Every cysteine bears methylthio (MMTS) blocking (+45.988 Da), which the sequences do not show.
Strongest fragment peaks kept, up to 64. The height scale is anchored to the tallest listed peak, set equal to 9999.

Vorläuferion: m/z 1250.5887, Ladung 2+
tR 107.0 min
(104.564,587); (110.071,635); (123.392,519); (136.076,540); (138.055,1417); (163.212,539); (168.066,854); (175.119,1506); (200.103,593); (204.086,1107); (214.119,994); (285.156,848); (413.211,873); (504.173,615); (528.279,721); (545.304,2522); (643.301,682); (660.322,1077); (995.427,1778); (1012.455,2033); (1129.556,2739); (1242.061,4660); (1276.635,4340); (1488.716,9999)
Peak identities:
m/z 175.119: y1 +R
m/z 545.304: y4 +QLE
m/z 660.322: y5 +D
m/z 1129.556: y9
m/z 1276.635: y10 +F
m/z 1488.716: y12 +PD
m/z 214.119: b2 +NV
m/z 285.156: b3 +A
m/z 413.211: b4 +Q
m/z 1012.455: b9
m/z 528.279: y4-NH3
m/z 643.301: y5-NH3
m/z 995.427: b9-NH3
m/z 1242.061: precursor-NH3^2
m/z 200.103: AQ internal
m/z 110.071: imm(H)
m/z 136.076: imm(Y)
Ranking:
- NVAQYNANHPDFPMQIDQLER	90%
Modified residues: none; Chemical formula: C108H162N32O35S; Cleavages seen: 9 of 20; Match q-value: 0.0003; Observed mass: 2499.163 Da; Stretches of unproven order: N1-V2, Y5-H9, P10-D11, P13-I16, Q18-E20

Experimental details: Sample from Gallus gallus. Experimental condition: strain: specific-pathogen-free White Leghorn; material: spleen; time: 4 days post-infection. The proteins were cleaved with trypsin. Acquisition was done on Q Exactive.